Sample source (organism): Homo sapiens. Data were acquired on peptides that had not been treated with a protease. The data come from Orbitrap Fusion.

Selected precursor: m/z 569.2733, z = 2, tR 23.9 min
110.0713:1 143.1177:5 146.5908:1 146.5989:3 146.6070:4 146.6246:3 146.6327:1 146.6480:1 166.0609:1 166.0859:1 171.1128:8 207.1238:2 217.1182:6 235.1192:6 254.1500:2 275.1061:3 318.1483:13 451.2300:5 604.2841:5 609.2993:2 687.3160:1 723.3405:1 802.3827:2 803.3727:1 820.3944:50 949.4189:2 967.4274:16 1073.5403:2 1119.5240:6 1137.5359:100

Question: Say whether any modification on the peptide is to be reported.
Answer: Yes, this peptide has oxidation on M3.

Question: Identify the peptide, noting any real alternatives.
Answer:
1) AVM(+15.99)PNGTPHPT, almost certain, 99%

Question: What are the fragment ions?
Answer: y2 217.1182 | y4 451.2300 | y6 609.2993 | y7 723.3405 | y8 820.3944 | y9 967.4274 | b2 171.1128 | b3 318.1483 | b7 687.3160 | y8-H2O 802.3827 | y8-NH3 803.3727 | y9-H2O 949.4189 | b3-CH4SO 254.1500 | a2 143.1177 | precursor 1137.5359 | internal-PH-CO 207.1238 | internal-PH 235.1192 | internal-PNGTPH 604.2841 | imm(H) 110.0713

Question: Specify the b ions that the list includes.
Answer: b2, b3 and b7.